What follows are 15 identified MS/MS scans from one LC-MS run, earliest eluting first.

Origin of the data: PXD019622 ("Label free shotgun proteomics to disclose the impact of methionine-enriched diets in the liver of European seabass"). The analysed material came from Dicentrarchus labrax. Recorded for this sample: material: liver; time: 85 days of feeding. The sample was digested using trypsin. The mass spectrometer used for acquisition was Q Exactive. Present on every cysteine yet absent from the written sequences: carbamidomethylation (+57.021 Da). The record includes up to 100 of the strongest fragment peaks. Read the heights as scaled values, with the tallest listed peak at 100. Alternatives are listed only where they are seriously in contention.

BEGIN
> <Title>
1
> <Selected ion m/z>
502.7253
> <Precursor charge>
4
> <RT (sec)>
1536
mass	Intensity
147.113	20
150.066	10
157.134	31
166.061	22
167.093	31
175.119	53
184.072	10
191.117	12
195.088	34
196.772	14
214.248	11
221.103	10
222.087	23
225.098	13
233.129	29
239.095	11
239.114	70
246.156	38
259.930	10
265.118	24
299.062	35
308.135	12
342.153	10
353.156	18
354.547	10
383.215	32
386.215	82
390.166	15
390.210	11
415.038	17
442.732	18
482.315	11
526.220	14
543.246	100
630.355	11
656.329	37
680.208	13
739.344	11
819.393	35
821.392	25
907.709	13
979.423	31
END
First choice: THSGEKPYECYICHAR
Confidence: 99%
Calculated monoisotopic mass: 2006.8727 Da; Explained intensity: 44%; Precursor neutral mass: 2006.872 Da; Residues whose order the peaks leave open: T1-H2, S3-E9
Marked peaks:
ion	m/z
y1	175.119
b2-H2O	221.103
int(HS)	225.098
b2	239.114
y2	246.156
b3-H2O	308.135
y3	383.215
int(PYE)	390.166
y4-NH3	526.220
y4	543.246
y5	656.329
y6	819.393
y7	979.423

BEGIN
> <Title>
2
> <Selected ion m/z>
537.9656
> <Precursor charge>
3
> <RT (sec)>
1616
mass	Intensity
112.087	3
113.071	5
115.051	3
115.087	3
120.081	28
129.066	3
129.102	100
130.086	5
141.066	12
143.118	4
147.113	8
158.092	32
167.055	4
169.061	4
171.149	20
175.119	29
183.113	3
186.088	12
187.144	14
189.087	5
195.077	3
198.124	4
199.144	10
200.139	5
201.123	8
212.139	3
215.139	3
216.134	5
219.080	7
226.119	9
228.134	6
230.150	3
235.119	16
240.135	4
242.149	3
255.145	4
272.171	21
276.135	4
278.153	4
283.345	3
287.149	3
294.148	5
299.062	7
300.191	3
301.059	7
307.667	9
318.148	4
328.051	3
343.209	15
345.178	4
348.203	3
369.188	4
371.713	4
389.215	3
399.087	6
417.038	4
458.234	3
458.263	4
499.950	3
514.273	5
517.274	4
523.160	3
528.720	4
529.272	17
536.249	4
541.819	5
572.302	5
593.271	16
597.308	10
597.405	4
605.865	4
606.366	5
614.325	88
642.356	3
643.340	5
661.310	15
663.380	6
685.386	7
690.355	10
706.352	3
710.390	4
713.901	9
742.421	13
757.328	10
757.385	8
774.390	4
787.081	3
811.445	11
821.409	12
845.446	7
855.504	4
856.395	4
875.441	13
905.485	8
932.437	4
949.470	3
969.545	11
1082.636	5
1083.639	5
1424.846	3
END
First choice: NATDKINIKPQVDR
Confidence: 99%
Calculated monoisotopic mass: 1610.8740 Da; Explained intensity: 32%; From protein: adenosylhomocysteinase (ahcy, A0A8C4ESD6); Precursor neutral mass: 1610.875 Da; Residues whose order the peaks leave open: V12-D13
Marked peaks:
ion	m/z
immonium R-NH3	112.087
a2	158.092
b2-NH3	169.061
y1	175.119
b2	186.088
y5++	307.667
int(TDK)	345.178
y6++	371.713
y3	389.215
int(TDKI)	458.263
y13+++	499.950
y4	517.274
y9++	541.819
y10++	605.865
y10++ isotope	606.366
y5	614.325
b6	643.340
y11++	663.380
b13-H2O++	710.390
y12++	713.901
y6	742.421
b7	757.385
y7	855.504
y8	969.545
y9	1082.636
y9 isotope	1083.639

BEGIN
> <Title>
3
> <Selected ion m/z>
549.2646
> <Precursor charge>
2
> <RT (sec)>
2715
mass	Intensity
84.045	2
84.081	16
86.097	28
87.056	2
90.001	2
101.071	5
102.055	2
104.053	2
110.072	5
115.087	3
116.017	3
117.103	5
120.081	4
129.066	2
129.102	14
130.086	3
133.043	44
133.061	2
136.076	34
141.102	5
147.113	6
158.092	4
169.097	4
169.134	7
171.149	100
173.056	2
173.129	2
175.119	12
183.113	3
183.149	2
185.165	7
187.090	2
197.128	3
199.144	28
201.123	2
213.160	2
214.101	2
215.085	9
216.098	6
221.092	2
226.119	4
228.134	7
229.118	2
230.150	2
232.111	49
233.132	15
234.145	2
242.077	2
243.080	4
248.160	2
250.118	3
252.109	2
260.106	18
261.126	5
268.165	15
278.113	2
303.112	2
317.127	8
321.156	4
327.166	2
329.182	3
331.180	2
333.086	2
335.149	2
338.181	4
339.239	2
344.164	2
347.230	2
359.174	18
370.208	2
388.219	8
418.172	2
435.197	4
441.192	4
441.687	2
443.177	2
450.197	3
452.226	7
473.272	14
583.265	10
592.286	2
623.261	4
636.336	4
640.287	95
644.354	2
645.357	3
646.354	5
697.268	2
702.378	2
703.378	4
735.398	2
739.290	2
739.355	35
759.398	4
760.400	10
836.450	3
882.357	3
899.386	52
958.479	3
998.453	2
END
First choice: VVCVGMNYR
Confidence: 99%
Calculated monoisotopic mass: 1096.5158 Da; Explained intensity: 64%; From protein: Fumarylacetoacetate hydrolase domain containing 2A (A0A8C4IHH5); Precursor neutral mass: 1096.515 Da; Residues whose order the peaks leave open: none
Marked peaks:
ion	m/z
immonium N	87.056
immonium M	104.053
immonium C(cam)	133.043
immonium Y	136.076
y1-NH3	158.092
a2	171.149
y1	175.119
b2	199.144
int(VC-CO)	232.111
int(NY-CO)	250.118
int(VC)	260.106
int(NY)	278.113
int(GMN)	303.112
int(CVG)	317.127
y2-NH3	321.156
a3	331.180
y2	338.181
b3	359.174
y3-NH3	435.197
y7-NH3++	441.687
y7++	450.197
y3	452.226
y4	583.265
y5-NH3	623.261
y5	640.287
y6	739.355
y7-NH3	882.357
y7	899.386
y8	998.453

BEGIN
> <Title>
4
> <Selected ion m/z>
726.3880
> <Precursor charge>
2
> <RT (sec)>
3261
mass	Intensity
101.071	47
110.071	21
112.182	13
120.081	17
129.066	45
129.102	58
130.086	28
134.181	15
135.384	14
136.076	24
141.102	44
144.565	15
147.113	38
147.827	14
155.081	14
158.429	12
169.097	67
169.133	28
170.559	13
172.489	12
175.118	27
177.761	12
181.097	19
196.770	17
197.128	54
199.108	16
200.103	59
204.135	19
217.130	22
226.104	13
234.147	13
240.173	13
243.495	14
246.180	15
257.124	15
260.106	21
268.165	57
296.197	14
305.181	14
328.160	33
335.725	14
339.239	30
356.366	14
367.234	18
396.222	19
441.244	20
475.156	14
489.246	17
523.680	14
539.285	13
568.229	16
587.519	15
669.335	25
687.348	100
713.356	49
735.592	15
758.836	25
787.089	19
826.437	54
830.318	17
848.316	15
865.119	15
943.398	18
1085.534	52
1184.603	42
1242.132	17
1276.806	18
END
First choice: APVVCVLGHVDTGK
Confidence: 99%
Calculated monoisotopic mass: 1450.7602 Da; Explained intensity: 37%; From protein: Eukaryotic translation initiation factor 5B (eif5b, A0A8C4DPE4); Precursor neutral mass: 1450.761 Da; Residues whose order the peaks leave open: A1-P2, C5-V6, G8-D11
Marked peaks:
ion	m/z
immonium H	110.071
y1-H2O	129.102
y1-NH3	130.086
a2	141.102
y1	147.113
b2	169.097
y2	204.135
a3	240.173
b3	268.165
int(PVV)	296.197
y3	305.181
a4	339.239
b4	367.234
y7	713.356
y8	826.437
y10	1085.534
y11	1184.603

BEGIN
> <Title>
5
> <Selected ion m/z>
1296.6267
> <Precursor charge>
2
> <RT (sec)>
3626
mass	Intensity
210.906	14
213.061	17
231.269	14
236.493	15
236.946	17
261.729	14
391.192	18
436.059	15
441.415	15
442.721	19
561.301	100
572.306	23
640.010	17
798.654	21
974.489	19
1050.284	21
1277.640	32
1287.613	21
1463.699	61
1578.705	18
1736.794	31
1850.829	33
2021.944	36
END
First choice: VDKGTAGLNGTDGETTTQGLDGLSER
Confidence: 90%
Calculated monoisotopic mass: 2591.2311 Da; Explained intensity: 60%; From protein: Fructose-bisphosphate aldolase (aldob, A0A8C4EGH7); Precursor neutral mass: 2591.239 Da; Residues whose order the peaks leave open: V1-A6, G7-L8, G10-T11, G13-E14, Q18-D21, G22-L23, S24-R26
Marked peaks:
ion	m/z
y3	391.192
y5	561.301
b6	572.306
y9	974.489
y12	1277.640
precursor-H2O++	1287.613
y14	1463.699
y15	1578.705
y17	1736.794
y18	1850.829

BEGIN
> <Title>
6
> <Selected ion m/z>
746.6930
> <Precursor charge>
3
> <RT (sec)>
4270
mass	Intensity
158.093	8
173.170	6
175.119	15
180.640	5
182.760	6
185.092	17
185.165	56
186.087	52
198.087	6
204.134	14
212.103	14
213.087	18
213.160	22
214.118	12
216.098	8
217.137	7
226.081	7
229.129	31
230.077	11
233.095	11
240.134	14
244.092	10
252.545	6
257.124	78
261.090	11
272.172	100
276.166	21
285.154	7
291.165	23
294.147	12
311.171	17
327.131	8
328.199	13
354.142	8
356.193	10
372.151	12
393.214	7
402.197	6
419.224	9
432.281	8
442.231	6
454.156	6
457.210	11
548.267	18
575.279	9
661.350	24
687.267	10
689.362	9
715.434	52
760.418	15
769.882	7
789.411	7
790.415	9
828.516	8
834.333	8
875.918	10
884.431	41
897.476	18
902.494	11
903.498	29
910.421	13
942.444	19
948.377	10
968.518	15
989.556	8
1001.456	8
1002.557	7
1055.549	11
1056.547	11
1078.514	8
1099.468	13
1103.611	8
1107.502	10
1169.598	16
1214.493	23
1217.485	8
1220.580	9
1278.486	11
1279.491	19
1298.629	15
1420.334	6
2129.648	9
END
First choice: GGAAVDPDSGLENSAHVLEQSGK
Confidence: 99%
Calculated monoisotopic mass: 2237.0560 Da; Explained intensity: 35%; Precursor neutral mass: 2237.057 Da; Residues whose order the peaks leave open: G1-A3, P7-L11, G22-K23
Marked peaks:
ion	m/z
a3	158.093
b3	186.087
y2	204.134
a4	229.129
b4	257.124
y3	291.165
a5	328.199
b5	356.193
y4-NH3	402.197
y4	419.224
y5	548.267
y6	661.350
y7	760.418
y17-NH3++	875.918
y17++	884.431
y8	897.476
b19++	910.421
y9	968.518
y10	1055.549
y10 isotope	1056.547
y11	1169.598
y12	1298.629
Apparently also in the isolation window: LVDSQNFDDYM[+15.9949]K (2+), giving b2 213.160, y2 294.147, y3 457.210, y5 687.267, y6 834.333, y7 948.377, y10 1278.486

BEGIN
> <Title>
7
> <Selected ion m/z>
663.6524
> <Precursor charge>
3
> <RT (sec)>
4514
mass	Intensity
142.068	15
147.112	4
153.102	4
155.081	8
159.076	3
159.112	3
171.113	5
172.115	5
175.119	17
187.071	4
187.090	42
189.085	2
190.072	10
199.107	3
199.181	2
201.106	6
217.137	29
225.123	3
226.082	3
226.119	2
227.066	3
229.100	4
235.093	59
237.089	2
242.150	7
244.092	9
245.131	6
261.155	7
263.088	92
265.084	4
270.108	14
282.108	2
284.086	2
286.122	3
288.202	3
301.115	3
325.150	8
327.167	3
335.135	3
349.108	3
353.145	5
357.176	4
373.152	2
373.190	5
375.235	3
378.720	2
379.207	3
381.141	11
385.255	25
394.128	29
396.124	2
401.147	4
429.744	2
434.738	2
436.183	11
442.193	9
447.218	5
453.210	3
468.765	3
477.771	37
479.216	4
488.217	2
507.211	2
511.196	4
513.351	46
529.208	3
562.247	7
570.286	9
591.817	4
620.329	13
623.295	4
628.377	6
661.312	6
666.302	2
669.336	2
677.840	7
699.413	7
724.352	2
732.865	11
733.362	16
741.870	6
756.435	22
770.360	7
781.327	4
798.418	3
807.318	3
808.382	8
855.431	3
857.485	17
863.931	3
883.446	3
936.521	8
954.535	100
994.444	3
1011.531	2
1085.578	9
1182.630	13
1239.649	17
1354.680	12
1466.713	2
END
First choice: MMMIQDGPMPTGADKPLR
Confidence: 99%
Calculated monoisotopic mass: 1987.9352 Da; Explained intensity: 75%; From protein: K Homology domain-containing protein (LOC127365047, A0A8P4KDA3); Precursor neutral mass: 1987.935 Da; Residues whose order the peaks leave open: none
Marked peaks:
ion	m/z
int(GP)	155.081
int(TG)	159.076
int(PT-CO)	171.113
y1	175.119
int(AD)	187.071
int(PT)	199.107
int(PM-CO)	201.106
int(MI-CO)	217.137
int(PM)	229.100
a2	235.093
int(IQ)	242.150
int(QD)	244.092
int(MI)	245.131
b2	263.088
int(DGP)	270.108
int(GPM)	286.122
y2	288.202
int(QDG)	301.115
int(PTGA)	327.167
int(IQD)	357.176
int(MIQ)	373.190
y7++	378.720
y3	385.255
b3	394.128
int(DGPM)	401.147
int(PTGAD)	442.193
y9-H2O++	468.765
y9++	477.771
a4	479.216
int(MIQD)	488.217
b4	507.211
y4	513.351
int(PTGADK)	570.286
y11++	591.817
y12++	620.329
y5	628.377
y13++	677.840
y6	699.413
y14-H2O++	732.865
y14-NH3++	733.362
y14++	741.870
y7	756.435
y15++	798.418
b7	807.318
y8	857.485
y16++	863.931
y9-H2O	936.521
y9	954.535
y10	1085.578
y11	1182.630
y12	1239.649
y13	1354.680

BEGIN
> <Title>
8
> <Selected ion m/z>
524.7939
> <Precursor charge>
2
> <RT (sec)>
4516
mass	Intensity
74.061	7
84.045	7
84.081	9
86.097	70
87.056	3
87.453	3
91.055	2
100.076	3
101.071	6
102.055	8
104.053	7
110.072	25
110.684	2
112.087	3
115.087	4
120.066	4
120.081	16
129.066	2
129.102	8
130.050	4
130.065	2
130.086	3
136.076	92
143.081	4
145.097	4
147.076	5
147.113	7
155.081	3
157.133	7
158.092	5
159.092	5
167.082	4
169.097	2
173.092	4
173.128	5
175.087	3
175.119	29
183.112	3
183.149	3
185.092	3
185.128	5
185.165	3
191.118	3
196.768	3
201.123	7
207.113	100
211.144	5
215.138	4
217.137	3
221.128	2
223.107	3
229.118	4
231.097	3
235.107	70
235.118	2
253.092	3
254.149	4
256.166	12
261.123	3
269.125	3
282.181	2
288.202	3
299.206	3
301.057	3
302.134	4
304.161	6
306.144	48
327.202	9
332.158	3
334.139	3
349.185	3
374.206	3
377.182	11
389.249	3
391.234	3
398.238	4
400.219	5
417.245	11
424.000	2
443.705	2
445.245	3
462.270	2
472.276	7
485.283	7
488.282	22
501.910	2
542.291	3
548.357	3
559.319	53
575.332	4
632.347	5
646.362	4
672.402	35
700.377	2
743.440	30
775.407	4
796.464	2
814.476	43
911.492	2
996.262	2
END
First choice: AYAALAALER
Confidence: 99%
Calculated monoisotopic mass: 1047.5713 Da; Explained intensity: 70%; From protein: Interleukin enhancer binding factor 3b (ilf3b, A0A8C4NQJ8); Precursor neutral mass: 1047.573 Da; Residues whose order the peaks leave open: A1-Y2
Marked peaks:
ion	m/z
immonium E-H2O	84.045
immonium L/I	86.097
immonium E	102.055
immonium R-NH3	112.087
int(AA-CO)	115.087
immonium Y	136.076
int(AA)	143.081
int(AL-CO)	157.133
y1-NH3	158.092
y1	175.119
int(AL)	185.128
a2	207.113
b2	235.107
int(AAL)	256.166
y2	304.161
b3	306.144
int(AALA)	327.202
a4	349.185
b4	377.182
y3-NH3	400.219
y3	417.245
y4	488.282
y5-NH3	542.291
y5	559.319
y6	672.402
y7	743.440
y8-H2O	796.464
y8	814.476

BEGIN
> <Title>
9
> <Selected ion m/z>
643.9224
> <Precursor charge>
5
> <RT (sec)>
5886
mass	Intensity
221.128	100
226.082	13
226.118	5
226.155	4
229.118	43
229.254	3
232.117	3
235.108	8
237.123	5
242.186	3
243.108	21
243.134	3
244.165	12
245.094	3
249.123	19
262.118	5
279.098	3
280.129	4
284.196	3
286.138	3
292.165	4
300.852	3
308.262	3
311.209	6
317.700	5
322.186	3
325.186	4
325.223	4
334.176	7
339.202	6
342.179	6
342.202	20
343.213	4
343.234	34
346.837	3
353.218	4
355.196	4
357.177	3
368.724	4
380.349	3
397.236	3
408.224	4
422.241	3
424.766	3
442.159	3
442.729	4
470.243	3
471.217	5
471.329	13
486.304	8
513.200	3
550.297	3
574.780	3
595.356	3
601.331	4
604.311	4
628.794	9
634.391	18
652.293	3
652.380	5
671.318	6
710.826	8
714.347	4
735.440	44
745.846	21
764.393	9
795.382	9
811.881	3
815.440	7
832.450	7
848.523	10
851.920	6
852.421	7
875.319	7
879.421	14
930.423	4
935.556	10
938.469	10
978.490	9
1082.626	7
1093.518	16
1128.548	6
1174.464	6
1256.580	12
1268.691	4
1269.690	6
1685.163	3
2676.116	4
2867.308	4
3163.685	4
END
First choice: TFNQVEIKPEMCGHYLGEFSITYKPVK
Confidence: 90%
Calculated monoisotopic mass: 3214.5831 Da; Explained intensity: 43%; Precursor neutral mass: 3214.576 Da; Residues whose order the peaks leave open: T1-F2, N3-K8, P9-L16, G17-E18, P25-K27
Marked peaks:
ion	m/z
a2	221.128
b2	249.123
y5++	317.700
y3-H2O	325.223
int(YLG)	334.176
int(NQV)	342.179
int(VEI)	342.202
y3	343.234
int(KPE)	355.196
int(QVE)	357.177
y7++	424.766
int(NQVE)	471.217
y4	471.329
y5	634.391
y6	735.440
y14-H2O++	832.450
y7	848.523
y8	935.556
y9	1082.626
y19++	1128.548
y11	1268.691

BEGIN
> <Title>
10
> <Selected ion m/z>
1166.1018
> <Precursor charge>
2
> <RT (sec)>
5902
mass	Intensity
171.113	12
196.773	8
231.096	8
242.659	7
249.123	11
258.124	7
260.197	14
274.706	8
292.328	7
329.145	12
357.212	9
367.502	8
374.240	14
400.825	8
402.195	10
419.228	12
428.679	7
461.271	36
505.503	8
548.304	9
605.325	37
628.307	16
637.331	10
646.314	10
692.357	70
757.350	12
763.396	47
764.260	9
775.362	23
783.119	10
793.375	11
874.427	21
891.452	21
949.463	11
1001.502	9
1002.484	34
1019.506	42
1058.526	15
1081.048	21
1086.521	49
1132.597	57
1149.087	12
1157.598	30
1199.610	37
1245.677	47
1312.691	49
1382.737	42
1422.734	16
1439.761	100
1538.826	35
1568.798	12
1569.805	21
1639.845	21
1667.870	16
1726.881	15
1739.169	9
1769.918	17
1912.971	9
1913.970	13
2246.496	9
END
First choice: VAFTGSTEVGHLIQQASGSSNLK
Confidence: 99%
Calculated monoisotopic mass: 2330.1866 Da; Explained intensity: 85%; From protein: aldehyde dehydrogenase (NAD(+)) (LOC127367446, A0A8C4I7D7); Precursor neutral mass: 2330.189 Da; Residues whose order the peaks leave open: V1-A2, F3-T4, G5-T7, L22-K23
Marked peaks:
ion	m/z
b2	171.113
int(TE)	231.096
int(FT)	249.123
y2	260.197
y3-NH3	357.212
y3	374.240
b4	419.228
y4	461.271
y5	548.304
y6	605.325
b7-H2O	646.314
y7	692.357
y8	763.396
b8-H2O	775.362
b8	793.375
b9-H2O	874.427
y9	891.452
b10	949.463
y10-H2O	1001.502
y10-NH3	1002.484
y10	1019.506
a11	1058.526
y21++	1081.048
b11	1086.521
y11	1132.597
precursor-NH3++	1157.598
b12	1199.610
y12	1245.677
b13	1312.691
y13	1382.737
b14-H2O	1422.734
y14	1439.761
y15	1538.826
b15	1568.798
b15 isotope	1569.805
b16	1639.845
y16	1667.870
b17	1726.881
y19	1912.971
y19 isotope	1913.970

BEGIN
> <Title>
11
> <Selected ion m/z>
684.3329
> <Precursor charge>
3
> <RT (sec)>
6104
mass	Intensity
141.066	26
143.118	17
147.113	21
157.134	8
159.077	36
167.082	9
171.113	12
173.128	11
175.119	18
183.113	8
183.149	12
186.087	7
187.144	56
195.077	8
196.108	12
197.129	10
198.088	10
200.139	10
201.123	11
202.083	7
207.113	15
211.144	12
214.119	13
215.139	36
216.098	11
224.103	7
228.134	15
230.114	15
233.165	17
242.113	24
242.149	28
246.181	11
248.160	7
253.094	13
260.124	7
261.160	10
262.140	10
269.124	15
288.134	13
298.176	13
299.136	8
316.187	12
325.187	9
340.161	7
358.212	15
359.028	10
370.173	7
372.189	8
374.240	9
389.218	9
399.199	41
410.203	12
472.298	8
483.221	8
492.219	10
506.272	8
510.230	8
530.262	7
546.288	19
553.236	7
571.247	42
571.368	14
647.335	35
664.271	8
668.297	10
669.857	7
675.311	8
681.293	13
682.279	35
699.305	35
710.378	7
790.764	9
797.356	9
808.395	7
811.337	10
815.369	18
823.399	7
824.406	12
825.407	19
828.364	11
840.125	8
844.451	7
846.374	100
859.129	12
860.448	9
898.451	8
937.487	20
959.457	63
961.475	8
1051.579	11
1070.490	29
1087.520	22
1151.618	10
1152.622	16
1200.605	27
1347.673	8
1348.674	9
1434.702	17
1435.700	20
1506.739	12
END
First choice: GTTGTQASFLQLFQGDHDK
Confidence: 99%
Calculated monoisotopic mass: 2049.9756 Da; Explained intensity: 40%; From protein: Adenylosuccinate lyase (adsl, A0A8P4KE20); Precursor neutral mass: 2049.977 Da; Residues whose order the peaks leave open: G1-T2, G4-A7, G15-D16
Marked peaks:
ion	m/z
b2-H2O	141.066
y1	147.113
b2	159.077
b3-H2O	242.113
b3	260.124
y2	262.140
b4-H2O	299.136
int(FLQ)	389.218
y3	399.199
y5-H2O	553.236
y5	571.247
y6-H2O	681.293
y6-NH3	682.279
y6	699.305
y14-H2O++	808.395
y7-H2O	828.364
y7	846.374
y8	959.457
y9-NH3	1070.490
y9	1087.520
y10	1200.605
y11	1347.673
y11 isotope	1348.674
y12	1434.702
y12 isotope	1435.700

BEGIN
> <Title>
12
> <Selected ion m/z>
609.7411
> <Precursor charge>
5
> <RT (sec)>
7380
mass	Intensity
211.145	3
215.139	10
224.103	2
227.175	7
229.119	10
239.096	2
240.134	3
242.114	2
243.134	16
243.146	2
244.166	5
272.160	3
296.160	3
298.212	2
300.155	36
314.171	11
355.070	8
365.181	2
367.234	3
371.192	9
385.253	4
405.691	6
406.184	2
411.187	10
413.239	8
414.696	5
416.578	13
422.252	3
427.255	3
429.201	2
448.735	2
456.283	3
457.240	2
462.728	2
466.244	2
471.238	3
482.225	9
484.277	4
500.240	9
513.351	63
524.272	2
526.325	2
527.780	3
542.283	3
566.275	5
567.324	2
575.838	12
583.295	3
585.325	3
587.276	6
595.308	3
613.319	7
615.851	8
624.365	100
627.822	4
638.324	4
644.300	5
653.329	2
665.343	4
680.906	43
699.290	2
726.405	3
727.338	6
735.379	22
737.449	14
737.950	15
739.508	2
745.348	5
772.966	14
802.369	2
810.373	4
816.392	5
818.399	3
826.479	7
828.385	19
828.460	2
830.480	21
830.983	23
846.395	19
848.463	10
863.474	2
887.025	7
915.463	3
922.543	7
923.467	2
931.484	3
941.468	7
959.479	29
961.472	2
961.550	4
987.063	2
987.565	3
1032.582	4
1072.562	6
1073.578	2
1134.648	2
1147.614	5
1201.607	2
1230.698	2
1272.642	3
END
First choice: KEGNASGTTLLEALDAILPPARPTDKPLR
Confidence: 99%
Calculated monoisotopic mass: 3043.6666 Da; Explained intensity: 76%; Precursor neutral mass: 3043.669 Da; Residues whose order the peaks leave open: K1-S6, P20-R22, P23-D25, P27-R29
Marked peaks:
ion	m/z
int(LP)	211.145
int(TL)	215.139
int(LL)	227.175
int(LD)	229.119
b2-H2O	240.134
b5-NH3++	242.114
int(LE)	243.134
int(LEA-H2O)	296.160
int(AIL)	298.212
int(ALD)	300.155
int(LEA)	314.171
int(ALDA)	371.192
y3	385.253
int(LDAI)	413.239
b9-H2O++	414.696
y11+++	416.578
int(PPAR)	422.252
int(LLEA)	427.255
int(EALD)	429.201
b10-H2O++	471.238
y4	513.351
b11-H2O++	527.780
y10-NH3++	567.324
y10++	575.838
b6	587.276
y11-NH3++	615.851
y11++	624.365
b13-H2O++	627.822
int(PARPTD)	638.324
b7	644.300
y12++	680.906
b8-H2O	727.338
y13++	737.449
y13++ isotope	737.950
b8	745.348
y14++	772.966
a9	818.399
y7	826.479
b9-H2O	828.385
y15++	830.480
y15++ isotope	830.983
b9	846.395
y16++	887.025
y17++	922.543
a10	931.484
b10-H2O	941.468
b10	959.479
y18++	987.063
y18++ isotope	987.565
b11	1072.562
b12	1201.607
y11-NH3	1230.698
b13	1272.642

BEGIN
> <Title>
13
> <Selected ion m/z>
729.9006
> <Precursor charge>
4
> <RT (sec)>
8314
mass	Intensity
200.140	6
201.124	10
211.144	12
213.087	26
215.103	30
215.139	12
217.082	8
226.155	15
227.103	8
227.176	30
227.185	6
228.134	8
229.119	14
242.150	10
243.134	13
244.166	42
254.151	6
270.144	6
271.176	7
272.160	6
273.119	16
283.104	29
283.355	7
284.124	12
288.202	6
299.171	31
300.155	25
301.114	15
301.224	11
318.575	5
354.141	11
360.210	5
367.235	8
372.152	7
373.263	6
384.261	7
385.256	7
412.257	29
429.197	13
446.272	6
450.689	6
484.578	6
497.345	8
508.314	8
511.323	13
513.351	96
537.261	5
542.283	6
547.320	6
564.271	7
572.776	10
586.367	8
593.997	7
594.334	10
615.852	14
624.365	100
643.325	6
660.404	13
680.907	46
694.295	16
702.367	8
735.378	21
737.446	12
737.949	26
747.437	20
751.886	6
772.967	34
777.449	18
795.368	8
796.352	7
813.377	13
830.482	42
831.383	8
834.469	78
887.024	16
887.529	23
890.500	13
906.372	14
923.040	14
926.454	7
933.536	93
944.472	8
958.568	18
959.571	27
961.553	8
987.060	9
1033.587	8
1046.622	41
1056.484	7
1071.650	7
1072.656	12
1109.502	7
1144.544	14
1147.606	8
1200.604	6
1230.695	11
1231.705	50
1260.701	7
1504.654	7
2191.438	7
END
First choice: EGNASGTTLLEALDAILPPARPTDKPLR
Confidence: 90%
Calculated monoisotopic mass: 2915.5716 Da; Explained intensity: 36%; Precursor neutral mass: 2915.573 Da; Residues whose order the peaks leave open: E1-N3, S5-L9, E11-A12, P18-D24, L27-R28
Marked peaks:
ion	m/z
y2-NH3	271.176
a3	273.119
b3-H2O	283.104
y2	288.202
int(ALD)	300.155
b3	301.114
b4-H2O	354.141
b4	372.152
y3	385.256
int(EALD)	429.197
y4	513.351
y11-NH3++	615.852
y11++	624.365
y12++	680.907
y13++	737.446
y14++	772.967
b9-H2O	813.377
y15++	830.482
b9	831.383
y16++	887.024
y16++ isotope	887.529
b10-H2O	926.454
b10	944.472
y18++	987.060
b11-NH3	1056.484
b12	1144.544
y11-NH3	1230.695
Apparently also in the isolation window: LIGQIVSSITASLR (2+), giving b2 227.176, b4 412.257, y4 446.272, y5 547.320, y6 660.404, y7 747.437, y8 834.469, y9 933.536, y10 1046.622, y12 1231.705

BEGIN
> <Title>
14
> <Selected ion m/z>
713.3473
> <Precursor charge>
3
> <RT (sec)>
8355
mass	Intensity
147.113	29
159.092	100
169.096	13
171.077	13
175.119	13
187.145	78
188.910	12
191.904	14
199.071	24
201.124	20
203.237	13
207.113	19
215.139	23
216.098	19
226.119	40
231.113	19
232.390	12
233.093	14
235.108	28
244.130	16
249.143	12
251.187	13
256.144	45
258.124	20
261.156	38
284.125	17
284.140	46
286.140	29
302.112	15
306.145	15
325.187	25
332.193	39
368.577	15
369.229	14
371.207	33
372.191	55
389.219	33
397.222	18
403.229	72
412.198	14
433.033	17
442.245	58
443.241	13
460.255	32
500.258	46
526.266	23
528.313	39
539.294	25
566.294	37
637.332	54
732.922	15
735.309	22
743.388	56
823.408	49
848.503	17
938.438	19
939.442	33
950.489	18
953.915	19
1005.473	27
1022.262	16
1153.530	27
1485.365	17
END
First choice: QFLAPWIESQDWAYAANK
Confidence: 99%
Calculated monoisotopic mass: 2137.0269 Da; Explained intensity: 59%; From protein: Signal transducer and activator of transcription (stat3, A0A8C4NU05); Precursor neutral mass: 2137.020 Da; Residues whose order the peaks leave open: Q1-L3, P5-W6, I7-E8, S9-Q10
Marked peaks:
ion	m/z
y1	147.113
immonium W	159.092
int(AP)	169.096
int(AY-CO)	207.113
int(SQ)	216.098
int(AY)	235.108
y2-NH3	244.130
int(PW-CO)	256.144
b2-H2O	258.124
y2	261.156
int(PW)	284.140
int(DW)	302.112
int(AYA)	306.145
y3	332.193
b3-H2O	371.207
b3-NH3	372.191
b3	389.219
int(PWI)	397.222
y4	403.229
b4-H2O	442.245
b4	460.255
int(PWIE)	526.266
b5-H2O	539.294
y5	566.294
y6	637.332
b6	743.388
y7	823.408
y8	938.438
y10	1153.530

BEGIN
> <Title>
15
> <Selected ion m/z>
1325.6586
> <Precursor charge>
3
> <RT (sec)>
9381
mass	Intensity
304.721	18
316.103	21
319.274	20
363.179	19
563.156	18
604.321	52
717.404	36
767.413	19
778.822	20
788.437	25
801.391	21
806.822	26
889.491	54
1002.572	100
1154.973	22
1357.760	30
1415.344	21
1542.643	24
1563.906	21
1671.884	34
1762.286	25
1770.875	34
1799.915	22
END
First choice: ESTLEAIGYICQDIDPEQLQENANQILTAIIQGMR
Confidence: 90%
Calculated monoisotopic mass: 3973.9401 Da; Explained intensity: 58%; Precursor neutral mass: 3973.954 Da; Residues whose order the peaks leave open: E1-G8, Y9-L19, E21-A23, N24-I26, I31-Q32, G33-R35
Marked peaks:
ion	m/z
y3	363.179
y5	604.321
y6	717.404
y7	788.437
b8	801.391
y8	889.491
y9	1002.572
y12	1357.760
y15	1671.884
y16	1799.915